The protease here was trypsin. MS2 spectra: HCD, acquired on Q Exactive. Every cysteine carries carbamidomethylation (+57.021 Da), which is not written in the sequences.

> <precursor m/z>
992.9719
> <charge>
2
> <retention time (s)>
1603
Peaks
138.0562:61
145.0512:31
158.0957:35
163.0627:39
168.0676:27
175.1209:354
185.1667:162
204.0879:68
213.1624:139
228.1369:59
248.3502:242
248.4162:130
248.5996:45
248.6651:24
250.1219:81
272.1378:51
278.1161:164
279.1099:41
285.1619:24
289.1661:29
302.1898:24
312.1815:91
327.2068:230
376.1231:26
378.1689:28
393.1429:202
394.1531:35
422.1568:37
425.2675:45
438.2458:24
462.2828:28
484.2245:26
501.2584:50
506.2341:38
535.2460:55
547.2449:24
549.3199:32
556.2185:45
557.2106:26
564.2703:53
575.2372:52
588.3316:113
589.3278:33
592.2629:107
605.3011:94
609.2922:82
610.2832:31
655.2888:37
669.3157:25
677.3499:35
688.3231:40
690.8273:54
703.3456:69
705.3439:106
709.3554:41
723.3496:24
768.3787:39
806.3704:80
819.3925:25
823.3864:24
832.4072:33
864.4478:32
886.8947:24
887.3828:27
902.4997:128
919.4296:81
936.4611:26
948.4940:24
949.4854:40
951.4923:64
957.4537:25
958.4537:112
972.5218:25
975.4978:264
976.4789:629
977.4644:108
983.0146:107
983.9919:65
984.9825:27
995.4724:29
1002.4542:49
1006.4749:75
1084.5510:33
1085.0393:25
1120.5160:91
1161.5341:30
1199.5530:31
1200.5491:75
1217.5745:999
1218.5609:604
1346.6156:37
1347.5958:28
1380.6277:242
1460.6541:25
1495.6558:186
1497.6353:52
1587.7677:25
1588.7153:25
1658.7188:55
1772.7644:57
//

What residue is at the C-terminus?
Arginine, symbol R.

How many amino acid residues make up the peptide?
The peptide is 16 residues long.

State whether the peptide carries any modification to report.
None.

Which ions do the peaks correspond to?
175.1209,y1 +R
312.1815,y2 +H
425.2675,y3 +I
588.3316,y4 +Y
703.3456,y5 +D
832.4072,y6 +E
919.4296,y7 +S
1006.4749,y8 +S
1120.5160,y9 +N
1217.5745,y10 +P
609.2922,y10 2+
1380.6277,y11 +Y
690.8273,y11 2+
1495.6558,y12 +D
1658.7188,y13 +Y
1772.7644,y14 +N
886.8947,y14 2+
213.1624,b2 +VI
327.2068,b3 +N
605.3011,b5 +YD
768.3787,b6 +Y
158.0957,y1-NH3
1199.5530,y10-H2O
1200.5491,y10-NH3
185.1667,a2
393.1429,int. NYD
506.2341,int. INYD

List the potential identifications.
VINYDYPNSSEDYIHR [99%]

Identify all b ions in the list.
b2, b3, b5 and b6.